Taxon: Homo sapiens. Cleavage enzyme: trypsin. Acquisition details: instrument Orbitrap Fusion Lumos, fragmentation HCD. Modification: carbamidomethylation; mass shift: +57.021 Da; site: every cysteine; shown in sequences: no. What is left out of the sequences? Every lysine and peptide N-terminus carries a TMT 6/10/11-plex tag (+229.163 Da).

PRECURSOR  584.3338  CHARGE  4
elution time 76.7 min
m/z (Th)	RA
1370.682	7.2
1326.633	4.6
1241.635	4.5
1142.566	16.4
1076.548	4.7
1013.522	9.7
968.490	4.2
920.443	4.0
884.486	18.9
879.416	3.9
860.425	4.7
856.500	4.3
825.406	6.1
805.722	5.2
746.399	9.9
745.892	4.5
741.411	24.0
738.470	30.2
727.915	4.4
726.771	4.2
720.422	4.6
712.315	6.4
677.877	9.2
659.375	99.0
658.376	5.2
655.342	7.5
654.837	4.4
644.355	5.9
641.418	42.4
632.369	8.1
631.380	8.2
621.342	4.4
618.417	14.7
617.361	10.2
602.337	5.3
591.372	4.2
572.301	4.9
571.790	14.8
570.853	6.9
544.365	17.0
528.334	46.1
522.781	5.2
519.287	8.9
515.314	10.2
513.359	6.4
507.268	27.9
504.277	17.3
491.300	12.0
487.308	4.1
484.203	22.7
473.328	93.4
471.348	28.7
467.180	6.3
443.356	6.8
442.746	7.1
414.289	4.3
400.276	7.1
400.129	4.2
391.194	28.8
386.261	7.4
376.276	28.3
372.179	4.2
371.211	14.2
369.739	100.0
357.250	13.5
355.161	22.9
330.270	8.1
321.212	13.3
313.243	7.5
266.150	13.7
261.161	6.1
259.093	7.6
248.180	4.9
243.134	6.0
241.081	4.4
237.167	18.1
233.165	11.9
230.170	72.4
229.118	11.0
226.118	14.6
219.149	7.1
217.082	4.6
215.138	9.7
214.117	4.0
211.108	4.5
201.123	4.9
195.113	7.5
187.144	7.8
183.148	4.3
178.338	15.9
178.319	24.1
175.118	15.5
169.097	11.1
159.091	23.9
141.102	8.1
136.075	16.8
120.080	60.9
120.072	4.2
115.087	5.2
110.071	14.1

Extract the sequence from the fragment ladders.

The precursor at m/z 584.3338, charge 4+, has a neutral mass of 2333.306 Da.

For the y series, read from the C-terminus and start from water plus a proton (19.018):
y1 376.276: +357.258 = K(+229.16)
y2 473.328: +97.052 = P
y3 544.365: +71.037 = A
y4 641.418: +97.053 = P
y5 738.470: +97.052 = P
From: last y ion; to: whole peptide (MH+); difference: 1595.84 = a gap (residues unknown)

The b ladder begins at 1.007 (a proton) and is read from the N-terminus:
b2 400.276: +399.269 = a gap consistent with A + V, or G + L/I, after taking off the terminal +229.16
b3 528.334: +128.058 = Q
b4 659.375: +131.041 = M
b6 884.486: +225.111 = a gap consistent with P + Q
b7 1013.522: +129.036 = E
b8 1142.566: +129.044 = E
b9 1241.635: +99.069 = V
b10 1370.682: +129.047 = E

From b 1370.682, y 738.470 and the neutral mass: 226.17 = possibly L/I + L/I

Putting the steps together: (399.269 Da)QM(225.111 Da)EEVE(226.17 Da)PPAPK. This is not a full sequence.

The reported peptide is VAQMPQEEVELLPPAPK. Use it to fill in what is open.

[+229.1629]-VA weighs 399.268, for the gap of 399.269.
PQ weighs 225.111, for the gap of 225.111.
LL weighs 226.168, for the gap of 226.17.
Total: 2333.307 Da calculated, 2333.306 Da from the precursor.

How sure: 99%
Assignments:
376.276	y1
473.328	y2
237.167	y2^2
544.365	y3
641.418	y4
321.212	y4^2
738.470	y5
369.739	y5^2
400.276	b2
528.334	b3
659.375	b4
884.486	b6
1013.522	b7
1142.566	b8
1241.635	b9
1370.682	b10
631.380	a4
266.150	int PPA
355.161	int PQE
484.203	int PQEE
712.315	int PQEEVE
230.170	intact tag